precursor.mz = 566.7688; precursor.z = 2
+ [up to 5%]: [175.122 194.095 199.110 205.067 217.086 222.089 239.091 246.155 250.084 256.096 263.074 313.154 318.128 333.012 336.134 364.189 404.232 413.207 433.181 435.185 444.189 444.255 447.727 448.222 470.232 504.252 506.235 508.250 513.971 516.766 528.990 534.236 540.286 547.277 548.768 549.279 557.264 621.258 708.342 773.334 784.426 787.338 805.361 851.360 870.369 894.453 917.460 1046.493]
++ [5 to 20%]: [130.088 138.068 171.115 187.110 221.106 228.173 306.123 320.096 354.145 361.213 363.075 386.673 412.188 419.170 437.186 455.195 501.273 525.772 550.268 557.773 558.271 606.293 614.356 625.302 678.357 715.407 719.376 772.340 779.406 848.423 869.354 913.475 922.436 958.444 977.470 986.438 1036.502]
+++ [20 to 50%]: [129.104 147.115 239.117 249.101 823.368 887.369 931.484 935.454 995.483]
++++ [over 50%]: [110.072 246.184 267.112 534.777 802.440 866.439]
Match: HESTLGM(ox)DVK [0.99]
Bond coverage: 8 of 9; Neutral mass: 1131.523 Da; Residues the ladder does not order: L5-G6
Ion assignments:
  147.115 y1
  246.184 y2
  361.213 y3
  508.250 y4
  678.357 y6
  779.406 y7
  866.439 y8
  995.483 y9
  267.112 b2
  354.145 b3
  455.195 b4
  625.302 b6
  313.154 b6²⁺
  772.340 b7
  386.673 b7²⁺
  887.369 b8
  444.189 b8²⁺
  986.438 b9
  129.104 y1-H2O
  130.088 y1-NH3
  228.173 y2-H2O
  501.273 y5-CH4SO
  614.356 y6-CH4SO
  715.407 y7-CH4SO
  802.440 y8-CH4SO
  848.423 y8-H2O
  931.484 y9-CH4SO
  977.470 y9-H2O
  249.101 b2-H2O
  336.134 b3-H2O
  437.186 b4-H2O
  550.268 b5-H2O
  708.342 b7-CH4SO
  823.368 b8-CH4SO
  869.354 b8-H2O
  435.185 b8-H2O²⁺
  922.436 b9-CH4SO
  239.117 a2
  958.444 a9
  534.777 parent-CH4SO²⁺
  557.773 parent-H2O²⁺
  171.115 int. LG
  205.067 int. GM(ox)
  217.086 int. ES
  263.074 int. M(ox)D
  320.096 int. GM(ox)D
  433.181 int. LGM(ox)D
  110.072 imm. H
  558.271 parent-H2O²⁺+i

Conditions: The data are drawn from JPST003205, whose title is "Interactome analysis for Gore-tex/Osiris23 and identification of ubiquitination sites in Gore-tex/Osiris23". Derived from Drosophila melanogaster. Sample conditions: strain: Schneider 2 (S2) cells; material: cultured cells; medium: Sf-900II serum-free medium. Enzymatic digestion was performed using trypsin.